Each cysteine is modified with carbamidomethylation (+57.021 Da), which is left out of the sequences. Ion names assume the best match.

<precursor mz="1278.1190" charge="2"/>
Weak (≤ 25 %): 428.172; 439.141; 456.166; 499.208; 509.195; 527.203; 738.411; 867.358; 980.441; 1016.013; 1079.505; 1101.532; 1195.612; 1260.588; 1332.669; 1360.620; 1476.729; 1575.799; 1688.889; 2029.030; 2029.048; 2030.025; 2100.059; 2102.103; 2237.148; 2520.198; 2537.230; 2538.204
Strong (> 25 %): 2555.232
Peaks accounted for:
mz,ion
738.41,y6
1195.61,y10
1332.67,y11
1476.73,y13
1575.80,y14
1688.89,y15
2029.03,y18
2100.06,y19
2237.15,y20
456.17,b4
527.20,b5
867.36,b8
980.44,b9
1079.51,b10
1360.62,b13
509.20,b5-H2O
428.17,a4
499.21,a5
2555.23,precursor
2030.03,y18 M+1
Interpretation: CGTHAPGWIVGSHPSLCYSLVTR
Estimated probability: 0.90
Other contenders: nothing close
Mods: only the fixed ones
Bond coverage: 9 of 22
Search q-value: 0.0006
Protein: UMOD/GP2/OIT3-like D8C domain-containing protein (NEMVEDRAFT_v1g8006, A7T5R6)
Position in protein: 11-33
Precursor neutral mass: 2554.223 Da

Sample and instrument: The biological material was derived from Nematostella vectensis. The digestion used trypsin. Instrument of acquisition: Q Exactive. These are deconvoluted peaks, so an ion of higher charge, the precursor included, can appear at its 1+ m/z.